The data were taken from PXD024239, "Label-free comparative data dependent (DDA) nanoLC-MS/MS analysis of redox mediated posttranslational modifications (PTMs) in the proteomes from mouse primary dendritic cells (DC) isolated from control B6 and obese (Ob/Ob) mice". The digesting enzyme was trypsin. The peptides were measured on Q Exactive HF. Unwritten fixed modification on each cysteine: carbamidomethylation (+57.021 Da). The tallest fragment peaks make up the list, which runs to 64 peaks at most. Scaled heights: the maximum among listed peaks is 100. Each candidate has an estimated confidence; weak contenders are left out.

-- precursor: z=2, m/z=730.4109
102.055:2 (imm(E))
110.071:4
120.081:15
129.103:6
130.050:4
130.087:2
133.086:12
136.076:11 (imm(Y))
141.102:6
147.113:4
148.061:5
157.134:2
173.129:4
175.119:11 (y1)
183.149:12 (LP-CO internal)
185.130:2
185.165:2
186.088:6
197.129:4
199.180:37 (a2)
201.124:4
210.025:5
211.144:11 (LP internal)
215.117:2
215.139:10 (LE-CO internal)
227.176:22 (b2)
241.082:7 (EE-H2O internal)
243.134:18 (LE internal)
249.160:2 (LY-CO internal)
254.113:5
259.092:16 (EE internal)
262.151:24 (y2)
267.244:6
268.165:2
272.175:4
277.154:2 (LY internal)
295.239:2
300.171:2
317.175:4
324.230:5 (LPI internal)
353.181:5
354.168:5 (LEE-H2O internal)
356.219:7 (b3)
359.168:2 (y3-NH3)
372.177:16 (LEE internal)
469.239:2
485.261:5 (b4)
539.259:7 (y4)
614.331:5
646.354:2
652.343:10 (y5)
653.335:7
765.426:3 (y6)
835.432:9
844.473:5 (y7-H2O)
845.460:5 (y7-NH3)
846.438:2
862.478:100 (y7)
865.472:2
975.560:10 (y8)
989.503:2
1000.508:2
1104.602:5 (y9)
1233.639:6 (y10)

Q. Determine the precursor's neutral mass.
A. 1458.807 Da, from (m/z − 1.00728) × 2.

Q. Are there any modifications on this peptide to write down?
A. No modification to report.

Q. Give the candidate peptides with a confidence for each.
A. LLEELPILYNSR [high, 99%]

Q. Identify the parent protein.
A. Bridging integrator 2 (Bin2, D3Z6Q9), residues 191 to 202.